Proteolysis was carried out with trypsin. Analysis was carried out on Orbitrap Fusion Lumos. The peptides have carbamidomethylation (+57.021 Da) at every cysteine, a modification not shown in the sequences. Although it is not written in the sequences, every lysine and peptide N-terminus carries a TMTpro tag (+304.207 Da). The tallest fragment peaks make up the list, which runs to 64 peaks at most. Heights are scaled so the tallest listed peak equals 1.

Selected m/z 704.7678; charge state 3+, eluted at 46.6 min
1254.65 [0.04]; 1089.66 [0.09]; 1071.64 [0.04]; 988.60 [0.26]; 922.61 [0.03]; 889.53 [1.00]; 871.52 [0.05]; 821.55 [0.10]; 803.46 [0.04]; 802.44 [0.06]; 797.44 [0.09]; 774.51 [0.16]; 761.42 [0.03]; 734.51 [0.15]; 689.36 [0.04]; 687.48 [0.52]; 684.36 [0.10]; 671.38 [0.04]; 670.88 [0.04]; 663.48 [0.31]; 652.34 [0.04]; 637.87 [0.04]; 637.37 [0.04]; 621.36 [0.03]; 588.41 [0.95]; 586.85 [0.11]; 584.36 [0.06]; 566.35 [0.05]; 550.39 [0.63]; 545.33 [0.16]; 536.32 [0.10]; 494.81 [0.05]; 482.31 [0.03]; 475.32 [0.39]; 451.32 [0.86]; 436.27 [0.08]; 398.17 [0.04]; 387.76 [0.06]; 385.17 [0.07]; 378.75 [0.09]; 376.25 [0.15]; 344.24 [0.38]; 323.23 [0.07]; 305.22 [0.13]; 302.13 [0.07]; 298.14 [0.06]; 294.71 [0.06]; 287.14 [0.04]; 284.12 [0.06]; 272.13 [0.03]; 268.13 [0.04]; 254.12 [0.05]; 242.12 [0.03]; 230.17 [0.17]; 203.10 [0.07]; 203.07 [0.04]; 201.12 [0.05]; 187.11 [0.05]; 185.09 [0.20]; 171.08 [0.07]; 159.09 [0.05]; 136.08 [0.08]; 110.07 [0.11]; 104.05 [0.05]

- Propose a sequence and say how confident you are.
  1. AVLVSDVTTTSALVK [99%]

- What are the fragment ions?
    451.32 y1
  550.39 y2
  663.48 y3
  734.51 y4
  821.55 y5
  376.25 b1
  475.32 b2
  588.41 b3
  687.48 b4
  774.51 b5
  889.53 b6
  988.60 b7
  1089.66 b8
  871.52 b6-H2O
  1071.64 b8-H2O
  185.09 int(TT-H2O)
  187.11 int(VS)
  201.12 int(VT)
  203.07 int(SD)
  203.10 int(TT)
  284.12 int(VSD-H2O)
  302.13 int(VSD)
  305.22 tag ion

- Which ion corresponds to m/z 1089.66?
  Assignment for m/z 1089.66: b8, i.e. the first 8 residues (AVLVSDVT), charge 1+.

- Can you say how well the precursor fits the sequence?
  Error +5.5 ppm vs. calculated m/z 704.7639.

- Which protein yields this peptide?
  Leucine-rich repeat and fibronectin type-III domain-containing protein 2 (Lrfn2, Q80TG9), residues 425 to 439.